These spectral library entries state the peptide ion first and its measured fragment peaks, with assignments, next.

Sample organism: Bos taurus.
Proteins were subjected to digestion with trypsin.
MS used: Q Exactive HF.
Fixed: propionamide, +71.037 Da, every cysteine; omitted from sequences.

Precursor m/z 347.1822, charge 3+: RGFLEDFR
83.049 9
84.045 18 imm(E-H2O)
86.097 100 imm(L/I)
102.055 24 imm(E)
102.512 7
120.081 20 imm(F)
123.030 7
133.206 9
137.301 8
175.119 28 y1
193.563 7
216.531 8
225.505 8
285.897 8
285.959 13
303.564 14
322.187 57 y2
326.409 8
333.202 33 a3
361.197 53 b3
437.211 16 y3
441.453 9
446.287 23 a4
462.497 8
474.283 18 b4
566.258 14 y4
Match confidence: 0.99

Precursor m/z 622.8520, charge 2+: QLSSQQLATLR
86.097 63 imm(L/I)
101.071 28 a1
118.098 16
125.829 18
129.102 37
134.444 17
175.119 50 y1
196.146 22
197.129 35
212.975 33
214.155 89 a2
224.139 26 b2-H2O
225.123 17 b2-NH3
242.150 42 b2
303.560 27
389.250 33 y3
460.287 50 y4
460.664 17
473.207 25
550.691 19
573.369 38 y5
606.819 18
613.847 100 precursor-H2O²⁺
701.429 48 y6
762.622 21
829.481 21 y7
1003.555 97 y9
1215.383 18
Match confidence: 0.99

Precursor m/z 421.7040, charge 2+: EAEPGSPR
60.045 5 imm(S)
60.056 5
70.066 58 imm(P)
72.081 28
74.061 11
84.045 40 imm(E-H2O)
84.081 36
86.097 51
87.056 6
88.040 5
101.071 9
102.055 76 a1
110.072 23
112.087 4 imm(R-NH3)
115.087 4
117.066 6
120.081 6
127.087 5 int(PG-CO)
129.066 6
129.102 57
130.050 16
130.086 17
136.075 8
143.118 5
147.113 34
155.082 32 int(PG)
158.092 5 y1-NH3
159.077 5
173.092 21 a2
173.129 17
175.119 22 y1
183.077 41 b2-H2O
183.113 4
197.129 8
201.087 21 b2
209.091 8 int(EP-H2O)
212.963 9
213.087 4
222.124 4
225.098 4
227.102 4 int(EP)
240.135 12
242.113 4 int(PGS)
248.138 5 y5-H2O²⁺
255.145 5 y2-NH3
257.143 100 y5²⁺
272.171 25 y2
284.124 6 int(EPG)
308.160 17
312.119 7 b3-H2O
312.178 4
325.148 4
336.156 4
357.224 10
359.203 6 y3
377.203 12
403.254 7
416.225 26 y4
488.231 6
496.251 4 y5-NH3
506.236 4
513.278 96 y5
513.367 4
584.379 5
Match confidence: 0.99